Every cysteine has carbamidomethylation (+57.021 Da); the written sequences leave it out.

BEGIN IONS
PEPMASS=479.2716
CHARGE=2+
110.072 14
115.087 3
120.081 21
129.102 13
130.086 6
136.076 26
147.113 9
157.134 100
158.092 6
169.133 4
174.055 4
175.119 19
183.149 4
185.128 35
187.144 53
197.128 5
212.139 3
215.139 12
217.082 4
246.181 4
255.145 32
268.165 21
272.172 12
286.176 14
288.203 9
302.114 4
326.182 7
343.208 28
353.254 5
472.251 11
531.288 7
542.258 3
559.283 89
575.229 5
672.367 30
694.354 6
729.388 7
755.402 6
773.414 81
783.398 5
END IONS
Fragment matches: 175.119 = y1; 272.172 = y2; 343.208 = y3; 472.251 = y4; 559.283 = y5; 672.367 = y6; 773.414 = y7; 185.128 = b2; 286.176 = b3; 158.092 = y1-NH3; 255.145 = y2-NH3; 326.182 = y3-NH3; 542.258 = y5-NH3; 755.402 = y7-H2O; 268.165 = b3-H2O; 157.134 = a2; 187.144 = internal IT-CO; 197.128 = internal IT-H2O; 215.139 = internal IT; 217.082 = internal SE
Sequence: AITISEAPR (very strong)
Modifications: none
Molecular formula: C41H72N12O14
Error: -0.5 ppm
Explained intensity: 78%
Bond coverage: 7 of 8
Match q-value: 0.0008

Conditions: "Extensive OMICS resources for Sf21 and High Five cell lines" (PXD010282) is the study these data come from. The study's record names Spodoptera frugiperda and Trichoplusia ni. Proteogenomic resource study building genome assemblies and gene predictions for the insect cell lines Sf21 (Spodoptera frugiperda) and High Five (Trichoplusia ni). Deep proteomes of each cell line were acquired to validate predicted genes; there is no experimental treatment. Digestion protease: trypsin. Multiply charged fragments may be listed at their singly charged m/z, since the data were charge-deconvoluted.